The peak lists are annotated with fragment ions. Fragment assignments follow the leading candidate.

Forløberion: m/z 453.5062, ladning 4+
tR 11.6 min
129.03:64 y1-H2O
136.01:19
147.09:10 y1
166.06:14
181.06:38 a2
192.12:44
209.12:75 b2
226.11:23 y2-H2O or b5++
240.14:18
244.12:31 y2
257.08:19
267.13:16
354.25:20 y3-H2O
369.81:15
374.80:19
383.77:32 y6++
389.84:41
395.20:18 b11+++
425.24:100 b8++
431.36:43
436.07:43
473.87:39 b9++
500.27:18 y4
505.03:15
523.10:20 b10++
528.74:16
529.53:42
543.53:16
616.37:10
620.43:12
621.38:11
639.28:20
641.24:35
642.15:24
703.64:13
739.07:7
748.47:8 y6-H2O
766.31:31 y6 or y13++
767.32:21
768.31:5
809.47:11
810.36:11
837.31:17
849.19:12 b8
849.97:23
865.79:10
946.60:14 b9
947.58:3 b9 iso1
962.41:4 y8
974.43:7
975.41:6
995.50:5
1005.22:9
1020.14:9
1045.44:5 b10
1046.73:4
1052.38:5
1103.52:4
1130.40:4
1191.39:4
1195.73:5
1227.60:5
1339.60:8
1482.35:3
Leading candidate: AHAGIRENPVHEKKPK
Probability: 99%
Also possible: n/a
Modifications: none
Chemical formula: C79H131N27O22
Calculated monoisotopic mass: 1809.9962 Da
Share of listed intensity explained: 45%
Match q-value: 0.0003
Neutral mass: 1809.996 Da
Residues the ladder does not order: A1-H2, A3-N8

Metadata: Sample: Xenopus laevis. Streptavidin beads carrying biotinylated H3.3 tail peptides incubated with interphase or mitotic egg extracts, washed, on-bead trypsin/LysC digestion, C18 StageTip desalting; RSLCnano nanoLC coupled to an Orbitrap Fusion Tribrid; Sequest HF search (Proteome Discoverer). The sample: material: egg extract; extract: biotinylated H3.3 N-terminal tail peptide pull-down, streptavidin beads. Digestion enzyme: trypsin. The peptide ions were fragmented by HCD. Low-resolution MS/MS; allow 0.5 m/z on fragment masses.